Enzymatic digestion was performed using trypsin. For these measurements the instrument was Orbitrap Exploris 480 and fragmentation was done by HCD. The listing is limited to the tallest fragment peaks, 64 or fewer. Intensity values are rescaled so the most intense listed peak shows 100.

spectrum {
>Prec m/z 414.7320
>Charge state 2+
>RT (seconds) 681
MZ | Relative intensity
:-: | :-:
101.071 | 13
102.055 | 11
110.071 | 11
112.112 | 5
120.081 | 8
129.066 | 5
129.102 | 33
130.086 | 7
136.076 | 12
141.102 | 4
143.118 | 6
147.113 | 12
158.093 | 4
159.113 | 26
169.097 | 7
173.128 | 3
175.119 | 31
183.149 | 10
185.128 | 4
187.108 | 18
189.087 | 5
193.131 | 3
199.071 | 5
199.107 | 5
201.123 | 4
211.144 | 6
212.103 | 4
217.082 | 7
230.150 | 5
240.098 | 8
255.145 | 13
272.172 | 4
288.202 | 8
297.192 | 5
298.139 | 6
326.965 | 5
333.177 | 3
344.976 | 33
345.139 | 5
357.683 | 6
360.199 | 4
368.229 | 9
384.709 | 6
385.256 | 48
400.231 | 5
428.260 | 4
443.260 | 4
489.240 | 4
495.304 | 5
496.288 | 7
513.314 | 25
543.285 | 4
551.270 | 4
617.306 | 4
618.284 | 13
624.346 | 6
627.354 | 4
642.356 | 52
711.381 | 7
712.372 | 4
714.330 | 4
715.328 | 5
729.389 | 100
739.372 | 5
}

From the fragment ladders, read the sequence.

The precursor has m/z 414.7320 and charge 2+, which gives a neutral mass of 827.449 Da.

Series: y; read from: C-terminus; start: water plus a proton (19.018):
y1 175.119: +156.101 = R
y2 288.202: +113.083 = L/I
y3 385.256: +97.054 = P
y4 513.314: +128.058 = Q
y5 642.356: +129.042 = E
y6 729.389: +87.033 = S
From the last y ion to the whole peptide (MH+): 99.07 = V

VSEQPIR, calculated mass 827.450 Da, is the peptide that was matched. Note that the steps do not separate L from I.

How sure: firm
Assigned peaks:
  729.39 y6
  642.36 y5
  385.26 y3
  175.12 y1
  159.11 a2
  513.31 y4
  187.11 b2
  101.07 Imm-Q
  102.06 Imm-E
  183.15 internal PI-CO
  368.23 y3-NH3
  288.20 y2
  711.38 y6-H2O
  169.10 b2-H2O
  217.08 internal SE
  496.29 y4-NH3
  211.14 internal PI
  298.14 b3-H2O
  624.35 y5-H2O
  199.07 internal SE-H2O
  495.30 y4-H2O
  345.14 internal SEQ
  189.09 internal SE-CO
  158.09 y1-NH3